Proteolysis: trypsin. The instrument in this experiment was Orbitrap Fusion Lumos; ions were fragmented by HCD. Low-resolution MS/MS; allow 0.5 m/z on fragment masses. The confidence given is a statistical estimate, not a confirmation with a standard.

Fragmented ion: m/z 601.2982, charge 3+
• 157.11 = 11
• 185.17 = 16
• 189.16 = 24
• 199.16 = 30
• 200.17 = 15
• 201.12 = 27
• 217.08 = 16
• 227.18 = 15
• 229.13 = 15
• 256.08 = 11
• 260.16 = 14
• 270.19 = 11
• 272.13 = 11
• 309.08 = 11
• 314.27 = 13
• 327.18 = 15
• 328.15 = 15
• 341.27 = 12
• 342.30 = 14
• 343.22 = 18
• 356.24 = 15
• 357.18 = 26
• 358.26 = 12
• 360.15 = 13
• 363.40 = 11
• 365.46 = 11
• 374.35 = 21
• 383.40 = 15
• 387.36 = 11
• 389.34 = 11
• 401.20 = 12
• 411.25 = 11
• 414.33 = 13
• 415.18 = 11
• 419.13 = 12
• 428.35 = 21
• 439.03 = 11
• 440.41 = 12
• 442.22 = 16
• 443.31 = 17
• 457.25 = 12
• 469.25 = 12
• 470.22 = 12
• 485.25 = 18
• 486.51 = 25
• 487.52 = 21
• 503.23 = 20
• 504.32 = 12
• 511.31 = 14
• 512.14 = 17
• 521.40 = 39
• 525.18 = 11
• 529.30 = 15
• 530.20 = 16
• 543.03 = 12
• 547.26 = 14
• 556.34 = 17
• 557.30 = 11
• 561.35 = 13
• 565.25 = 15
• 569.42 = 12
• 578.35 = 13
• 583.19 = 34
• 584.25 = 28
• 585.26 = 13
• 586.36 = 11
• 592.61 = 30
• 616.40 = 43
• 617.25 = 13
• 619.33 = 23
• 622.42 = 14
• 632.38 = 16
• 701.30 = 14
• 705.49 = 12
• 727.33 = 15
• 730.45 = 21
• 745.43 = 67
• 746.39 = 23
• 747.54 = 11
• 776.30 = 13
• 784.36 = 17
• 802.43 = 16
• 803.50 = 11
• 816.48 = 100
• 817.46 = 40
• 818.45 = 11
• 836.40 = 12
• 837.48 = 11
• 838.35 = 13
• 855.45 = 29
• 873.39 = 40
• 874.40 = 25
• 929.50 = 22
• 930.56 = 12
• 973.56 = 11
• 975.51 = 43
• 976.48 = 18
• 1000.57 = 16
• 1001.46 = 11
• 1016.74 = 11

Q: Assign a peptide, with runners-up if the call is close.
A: DTQSDPGTALAELENLK, probability 99%

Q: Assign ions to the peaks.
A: {"y2 +LK": 260.16, "y3 +N": 374.35, "y4 +E": 503.23, "y5 +L": 616.40, "y6 +E": 745.43, "y7 +A": 816.48, "y8 +L": 929.50, "y9 +A": 1000.57, "b2 +DT": 217.08, "b5 +QSD": 547.26, "b7 +PG": 701.30, "b8 +T": 802.43, "b9 +A": 873.39, "y3-H2O": 356.24, "b3-H2O": 327.18, "b3-NH3": 328.15, "b5-NH3": 530.20, "b11²⁺ or b5-H2O": 529.30, "y5 iso1": 617.25, "y6 iso1": 746.39, "b8 iso1": 803.50, "y7 iso1": 817.46, "b9 iso1": 874.40, "y8 iso1": 930.56, "y9 iso1": 1001.46}

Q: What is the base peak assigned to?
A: The m/z 816.48 peak is y7, meaning the last 7 residues (AELENLK), charge 1+.

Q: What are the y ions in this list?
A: y2, y3, y4, y5, y6, y7, y8 and y9.

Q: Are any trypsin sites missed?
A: It has none.